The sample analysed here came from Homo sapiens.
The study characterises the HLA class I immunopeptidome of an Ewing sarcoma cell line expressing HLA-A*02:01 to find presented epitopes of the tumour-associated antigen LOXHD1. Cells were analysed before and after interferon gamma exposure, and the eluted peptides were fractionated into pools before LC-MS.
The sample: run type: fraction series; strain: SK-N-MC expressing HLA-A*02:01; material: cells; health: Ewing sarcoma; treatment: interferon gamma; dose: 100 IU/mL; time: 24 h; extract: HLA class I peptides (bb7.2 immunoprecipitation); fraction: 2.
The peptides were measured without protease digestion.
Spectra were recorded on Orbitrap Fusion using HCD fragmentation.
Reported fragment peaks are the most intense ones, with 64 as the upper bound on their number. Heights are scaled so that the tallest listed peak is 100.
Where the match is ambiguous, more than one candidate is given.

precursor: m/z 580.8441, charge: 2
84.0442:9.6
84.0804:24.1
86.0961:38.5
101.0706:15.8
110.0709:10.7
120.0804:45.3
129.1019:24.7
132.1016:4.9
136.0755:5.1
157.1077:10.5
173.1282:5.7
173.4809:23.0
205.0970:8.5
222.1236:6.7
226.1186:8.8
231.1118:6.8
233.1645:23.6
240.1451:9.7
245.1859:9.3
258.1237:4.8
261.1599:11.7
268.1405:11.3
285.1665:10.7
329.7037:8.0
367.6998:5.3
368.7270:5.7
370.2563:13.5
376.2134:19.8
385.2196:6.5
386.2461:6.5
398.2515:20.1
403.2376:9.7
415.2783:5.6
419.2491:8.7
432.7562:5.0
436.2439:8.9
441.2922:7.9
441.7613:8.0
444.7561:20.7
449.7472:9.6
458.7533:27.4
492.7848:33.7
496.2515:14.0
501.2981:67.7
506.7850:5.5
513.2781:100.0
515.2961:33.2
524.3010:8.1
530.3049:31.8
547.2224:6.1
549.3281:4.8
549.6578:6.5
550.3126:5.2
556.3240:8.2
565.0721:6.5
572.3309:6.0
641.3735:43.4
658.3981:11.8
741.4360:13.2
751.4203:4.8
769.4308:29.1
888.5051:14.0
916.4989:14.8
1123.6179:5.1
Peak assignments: 132.1016: y1 | 245.1859: y2 | 285.1665: b2 | 398.2515: b3 | 513.2781: b4 | 641.3735: b5 | 769.4308: b6 | 385.2196: b6++ | 916.4989: b7 | 458.7533: b7++ | 515.2961: b8++ | 268.1405: b2-NH3 | 496.2515: b4-NH3 | 751.4203: b6-H2O | 376.2134: b6-H2O++ | 449.7472: b7-H2O++ | 506.7850: b8-NH3++ | 370.2563: a3 | 741.4360: a6 | 888.5051: a7 | 572.3309: p-NH3++ | 233.1645: internal FL-CO | 261.1599: internal FL | 84.0442: Q-NH3 immonium | 84.0804: K-NH3 immonium | 86.0961: L/I immonium | 101.0706: Q immonium | 120.0804: F immonium
Putative peptide: RQIDKQFLI (prob. 99%)
Monoisotopic mass: 1159.6713 Da | Intensity explained: 58% | Bond coverage: 7 of 8 | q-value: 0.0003 | From protein: Tripartite motif-containing protein 2 (TRIM2, Q9C040) | Residues: 14-22 | Stretches of unproven order: R1-Q2